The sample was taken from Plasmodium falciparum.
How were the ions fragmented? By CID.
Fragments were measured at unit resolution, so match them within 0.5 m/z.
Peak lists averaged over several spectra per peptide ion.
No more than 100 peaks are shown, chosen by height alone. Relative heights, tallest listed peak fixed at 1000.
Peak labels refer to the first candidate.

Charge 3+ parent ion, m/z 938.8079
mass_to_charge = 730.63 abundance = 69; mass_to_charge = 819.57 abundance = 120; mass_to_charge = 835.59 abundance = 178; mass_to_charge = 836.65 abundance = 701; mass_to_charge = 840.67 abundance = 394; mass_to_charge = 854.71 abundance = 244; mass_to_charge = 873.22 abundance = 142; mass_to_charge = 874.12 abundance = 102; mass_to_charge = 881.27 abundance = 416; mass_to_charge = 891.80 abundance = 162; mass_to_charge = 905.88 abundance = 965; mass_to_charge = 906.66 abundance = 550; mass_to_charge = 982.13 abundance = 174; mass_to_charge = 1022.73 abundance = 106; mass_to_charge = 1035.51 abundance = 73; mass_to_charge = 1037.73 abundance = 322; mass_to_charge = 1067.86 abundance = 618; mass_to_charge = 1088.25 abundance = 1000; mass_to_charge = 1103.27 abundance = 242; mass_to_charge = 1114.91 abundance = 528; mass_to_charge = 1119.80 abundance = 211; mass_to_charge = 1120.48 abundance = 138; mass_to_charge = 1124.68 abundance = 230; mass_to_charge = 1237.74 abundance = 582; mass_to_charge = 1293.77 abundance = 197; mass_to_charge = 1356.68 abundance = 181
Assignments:
* 1035.51 = y(9)
* 730.63 = y(13) 2+
* 1037.73 = y(19) 2+
* 1088.25 = y(20) 2+ +T
* 1293.77 = y(24) 2+
* 854.71 = b(8)
* 1067.86 = b(20) 2+
* 1103.27 = b(21) 2+ +A
Peptide candidates:
  DILNIATIASNNDVHMGQIIANAYDK 90%
Monoisotopic mass: 2813.4018 Da | Explained intensity: 32% | Cleavages seen: 8 of 25 | Residues whose order the peaks leave open: D1-I2, L3-A6, A9-D13, V14-G17, Q18-I20, N22-K26